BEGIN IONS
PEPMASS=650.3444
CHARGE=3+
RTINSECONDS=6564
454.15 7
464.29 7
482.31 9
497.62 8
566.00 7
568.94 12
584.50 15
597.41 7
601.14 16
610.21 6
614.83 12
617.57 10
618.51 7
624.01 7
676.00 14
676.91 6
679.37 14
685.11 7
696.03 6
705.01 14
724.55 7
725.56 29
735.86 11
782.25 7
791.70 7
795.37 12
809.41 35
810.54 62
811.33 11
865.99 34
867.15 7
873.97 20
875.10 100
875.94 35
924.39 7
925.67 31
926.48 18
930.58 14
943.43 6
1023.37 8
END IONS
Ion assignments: 482.31 = y4 or b5-H2O | 568.94 = y9++ | 610.21 = y5 | 617.57 = y16+++ | 676.00 = y11++ | 725.56 = y12++ or b13-H2O++ | 795.37 = b8-H2O | 810.54 = y14++ | 865.99 = y15-H2O++ | 875.10 = y15++ | 925.67 = y16++ | 1023.37 = y8
Best candidate: VTEGLVDVILYHQPDDK(+8.01)
Reliability: 99%
PTMs: a heavy SILAC label on K17 | Precursor mass error: +4.1 ppm | Protein match: Heterogeneous nuclear ribonucleoprotein R (HNRNPR, O43390) | Organism: Homo sapiens | Precursor neutral mass: 1948.011 Da

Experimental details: Sample: Homo sapiens. Sample conditions: strain: RPE-1; material: cell lysate; extract: GFP nanotrap immunoprecipitation; silac channels: GFP (light), GFP-SNX3 (medium), GFP-SNX12 (heavy). Digested with trypsin. Instrument = LTQ Orbitrap Velos; fragmentation = CID. Expect fragment mass errors of up to 0.5 m/z.